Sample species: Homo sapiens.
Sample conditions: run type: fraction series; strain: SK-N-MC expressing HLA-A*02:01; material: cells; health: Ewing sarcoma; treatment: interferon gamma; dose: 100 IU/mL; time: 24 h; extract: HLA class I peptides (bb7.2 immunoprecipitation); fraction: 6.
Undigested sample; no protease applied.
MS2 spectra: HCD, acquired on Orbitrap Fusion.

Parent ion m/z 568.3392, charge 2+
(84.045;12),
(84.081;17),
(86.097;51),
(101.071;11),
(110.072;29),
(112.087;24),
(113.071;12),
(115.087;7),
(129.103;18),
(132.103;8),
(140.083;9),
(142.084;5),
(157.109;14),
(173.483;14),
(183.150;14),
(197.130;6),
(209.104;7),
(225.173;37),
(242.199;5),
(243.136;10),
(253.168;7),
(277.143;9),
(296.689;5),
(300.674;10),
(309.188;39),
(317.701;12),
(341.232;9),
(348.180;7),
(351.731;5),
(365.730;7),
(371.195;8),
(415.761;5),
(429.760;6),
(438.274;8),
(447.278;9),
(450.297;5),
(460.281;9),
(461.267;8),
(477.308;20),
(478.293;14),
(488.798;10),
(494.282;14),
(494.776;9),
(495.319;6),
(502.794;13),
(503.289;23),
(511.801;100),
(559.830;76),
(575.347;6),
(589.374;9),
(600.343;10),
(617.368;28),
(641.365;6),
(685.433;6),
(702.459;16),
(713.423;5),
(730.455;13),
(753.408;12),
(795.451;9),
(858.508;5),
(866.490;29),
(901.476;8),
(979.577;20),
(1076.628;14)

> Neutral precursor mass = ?
Multiplying (m/z − 1.00728) by 2 gives a neutral mass of 1134.664 Da.

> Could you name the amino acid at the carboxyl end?
Leucine or isoleucine [L/I].

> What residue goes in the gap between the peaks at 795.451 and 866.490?
Between the peaks lies a gap of 71.039, matching alanine (A), for which the residue mass is 71.037.

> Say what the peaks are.
132.103 (y1); 795.451 (y6); 866.490 (y7); 979.577 (y8); 341.232 (b3); 478.293 (b4); 317.701 (b5++); 438.274 (b7++); 502.794 (b8++); 243.136 (y2-H2O); 371.195 (y3-H2O); 641.365 (y5-NH3); 253.168 (b2-NH3); 460.281 (b4-H2O); 461.267 (b4-NH3); 617.368 (b5-NH3); 309.188 (b5-NH3++); 730.455 (b6-NH3); 365.730 (b6-NH3++); 858.508 (b7-NH3); 429.760 (b7-NH3++); 494.282 (b8-NH3++); 242.199 (a2); 450.297 (a4); 559.830 (parent-NH3++); 209.104 (AH internal); 84.045 (imm. E-H2O); 86.097 (imm. L/I); 101.071 (imm. Q); 110.072 (imm. H); 112.087 (imm. R-NH3)

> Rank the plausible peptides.
RIAHRIQEL [very strong, 99%]

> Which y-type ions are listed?
y1, y6, y7 and y8.

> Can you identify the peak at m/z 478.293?
The m/z 478.293 peak is b4, meaning the first 4 residues (RIAH), charge 1+.

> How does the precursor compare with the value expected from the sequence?
The theoretical value, m/z 568.3384, yields a relative error of +1.5 ppm.